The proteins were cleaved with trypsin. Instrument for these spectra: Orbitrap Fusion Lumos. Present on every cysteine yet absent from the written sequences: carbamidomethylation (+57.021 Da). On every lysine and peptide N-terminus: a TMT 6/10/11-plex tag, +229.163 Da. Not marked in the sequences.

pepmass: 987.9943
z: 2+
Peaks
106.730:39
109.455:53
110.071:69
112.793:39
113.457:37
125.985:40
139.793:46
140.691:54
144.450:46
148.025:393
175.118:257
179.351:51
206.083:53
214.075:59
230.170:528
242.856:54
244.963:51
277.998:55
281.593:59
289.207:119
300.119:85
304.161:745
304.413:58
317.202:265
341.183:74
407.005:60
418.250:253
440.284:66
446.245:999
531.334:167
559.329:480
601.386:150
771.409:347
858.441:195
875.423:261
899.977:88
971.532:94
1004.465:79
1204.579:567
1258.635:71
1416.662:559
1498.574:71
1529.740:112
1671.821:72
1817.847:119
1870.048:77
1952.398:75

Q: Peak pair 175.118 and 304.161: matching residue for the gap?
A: Peak-to-peak difference 129.043; matches glutamate (E), residue mass 129.043.

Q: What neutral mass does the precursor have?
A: Taking the proton mass 1.00728 off the m/z and then multiplying by 2 gives 1973.974 Da.

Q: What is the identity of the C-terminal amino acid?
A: That is arginine (R).

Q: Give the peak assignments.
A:
- y1 +R, 175.118
- y2 +E, 304.161
- y8, 875.423
- y9 +E, 1004.465
- y11 +SI, 1204.579
- y13 +PD, 1416.662
- y14 +L, 1529.740
- b1 +S, 317.202
- b2 +E, 446.245
- b3 +L, 559.329
- b5 +PD, 771.409
- b6 +S, 858.441
- b7 +I, 971.532
- b10 +ESA, 1258.635
- b14, 1671.821
- a1, 289.207
- a2, 418.250
- a3, 531.334
- internal PDS, 300.119
- tag ion, 230.170

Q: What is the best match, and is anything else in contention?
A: SELPDSIESALQGDER
Certainty: 0.99

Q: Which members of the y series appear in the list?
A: y1, y2, y8, y9, y11, y13 and y14.

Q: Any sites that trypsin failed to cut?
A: The peptide contains none.

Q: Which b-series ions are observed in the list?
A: b1, b2, b3, b5, b6, b7, b10 and b14.